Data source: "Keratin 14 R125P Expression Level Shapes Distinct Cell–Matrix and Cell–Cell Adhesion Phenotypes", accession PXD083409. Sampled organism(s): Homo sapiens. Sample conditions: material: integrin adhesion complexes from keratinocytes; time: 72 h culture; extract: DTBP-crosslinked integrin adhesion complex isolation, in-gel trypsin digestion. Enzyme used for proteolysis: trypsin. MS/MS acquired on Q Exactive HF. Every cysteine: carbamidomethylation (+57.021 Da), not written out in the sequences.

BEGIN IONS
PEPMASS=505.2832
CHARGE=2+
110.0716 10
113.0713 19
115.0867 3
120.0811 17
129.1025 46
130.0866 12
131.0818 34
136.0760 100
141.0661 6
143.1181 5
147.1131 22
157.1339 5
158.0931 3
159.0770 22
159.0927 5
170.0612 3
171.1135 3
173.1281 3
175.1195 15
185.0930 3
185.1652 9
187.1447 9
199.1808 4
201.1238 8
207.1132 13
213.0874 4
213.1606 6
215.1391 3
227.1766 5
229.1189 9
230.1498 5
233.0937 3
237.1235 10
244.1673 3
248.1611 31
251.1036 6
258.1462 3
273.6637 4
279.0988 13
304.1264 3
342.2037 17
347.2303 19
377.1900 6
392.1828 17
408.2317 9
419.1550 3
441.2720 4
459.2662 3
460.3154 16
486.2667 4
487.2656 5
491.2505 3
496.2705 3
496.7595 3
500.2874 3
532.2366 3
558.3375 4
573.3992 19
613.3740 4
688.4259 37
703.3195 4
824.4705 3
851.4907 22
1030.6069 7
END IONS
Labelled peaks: 147.11 (y1), 248.16 (y2), 347.23 (y3), 460.32 (y4), 573.40 (y5), 688.43 (y6), 851.49 (y7), 159.08 (b2), 129.10 (y1-18), 130.09 (y1-17), 230.15 (y2-18), 141.07 (b2-18), 304.13 (b3-18), 419.16 (b4-18), 532.24 (b5-18), 131.08 (a2), 173.13 (internal VT-28), 185.17 (internal LV-28), 199.18 (internal IL-28), 201.12 (internal VT), 213.16 (internal LV), 227.18 (internal IL), 229.12 (internal DI), 251.10 (internal YD-28), 279.10 (internal YD), 342.20 (internal DIL), 392.18 (internal YDI), 441.27 (internal DILV), 136.08 (immonium Y)
Top hit: GTYDILVTK
Match confidence: 0.99
Mods: none | Calculated monoisotopic mass: 1008.5492 Da | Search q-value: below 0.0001 | Stretches of unproven order: G1-T2